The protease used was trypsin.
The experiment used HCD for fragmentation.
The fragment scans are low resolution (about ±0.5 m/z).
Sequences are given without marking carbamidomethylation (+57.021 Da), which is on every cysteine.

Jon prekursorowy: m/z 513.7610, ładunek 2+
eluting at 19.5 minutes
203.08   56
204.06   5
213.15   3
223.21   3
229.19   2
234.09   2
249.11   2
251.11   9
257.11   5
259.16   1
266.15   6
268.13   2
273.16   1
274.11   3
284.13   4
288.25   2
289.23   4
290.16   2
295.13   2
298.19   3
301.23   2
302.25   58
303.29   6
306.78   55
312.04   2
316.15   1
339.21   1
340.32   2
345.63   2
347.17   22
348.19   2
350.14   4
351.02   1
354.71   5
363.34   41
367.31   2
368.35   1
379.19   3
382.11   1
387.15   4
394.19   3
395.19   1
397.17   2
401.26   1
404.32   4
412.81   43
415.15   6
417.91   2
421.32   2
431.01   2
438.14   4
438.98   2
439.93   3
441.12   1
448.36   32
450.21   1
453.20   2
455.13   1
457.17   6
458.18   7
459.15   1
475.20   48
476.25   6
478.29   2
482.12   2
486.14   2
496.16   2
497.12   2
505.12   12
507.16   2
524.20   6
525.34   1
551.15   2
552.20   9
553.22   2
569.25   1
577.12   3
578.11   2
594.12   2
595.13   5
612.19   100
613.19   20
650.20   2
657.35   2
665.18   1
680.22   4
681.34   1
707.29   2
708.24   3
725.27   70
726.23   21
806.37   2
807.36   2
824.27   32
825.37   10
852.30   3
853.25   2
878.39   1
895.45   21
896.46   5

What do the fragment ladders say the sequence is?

Precursor m/z 513.7610, charge 2+, neutral mass 1025.507 Da.

Series: y; read from: C-terminus; start: water plus a proton (19.018):
y 347.17: +328.15 = an unresolved gap
y 475.20: +128.03 = K/Q
y 612.19: +136.99 = H
y 725.27: +113.08 = L/I
y 824.27: +99.00 = V
y 895.45: +71.18 = A
Interval from the last y ion to the full peptide (MH+): 131.06 = M

Reading from the N-terminal end, the b series starts at a proton (1.007):
b2 203.08: +202.07 = tentatively A + M, or D + S, or T + T, order unknown
b3 302.25: +99.17 = V
b4 415.15: +112.90 = L/I
b5 552.20: +137.05 = H
b6 680.22: +128.02 = K/Q
b8 852.30: +172.08 = tentatively A + T, or D + G, order unknown
Mass difference, last b ion to MH+ minus H2O: 156.20 = R

So far the sequence reads MAVLH(K/Q)(172.08 Da)R, with masses in place of the unread parts. I and L are not distinguished.

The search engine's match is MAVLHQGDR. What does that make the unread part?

- GD: calculated 172.048, observed 172.08
The whole peptide comes to 1025.508 Da, against 1025.507 measured.

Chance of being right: 99%
Ion assignments: {"b2": 203.08, "a3": 274.11, "b3-H2O": 284.13, "b3": 302.25, "y5++": 306.78, "y3": 347.17, "y6++": 363.34, "a4": 387.15, "b4-H2O": 397.17, "y7++": 412.81, "b4": 415.15, "y8++": 448.36, "y4-H2O": 457.17, "y4-NH3": 458.18, "y4-NH3 iso1": 459.15, "y4": 475.20, "y4 iso1": 476.25, "a5": 524.20, "b5": 552.20, "b5 iso1": 553.22, "y5": 612.19, "y5 iso1": 613.19, "b6": 680.22, "b6 iso1": 681.34, "y6-NH3": 708.24, "y6": 725.27, "y6 iso1": 726.23, "y7": 824.27, "y7 iso1": 825.37, "b8": 852.30, "b8 iso1": 853.25, "y8": 895.45, "y8 iso1": 896.46}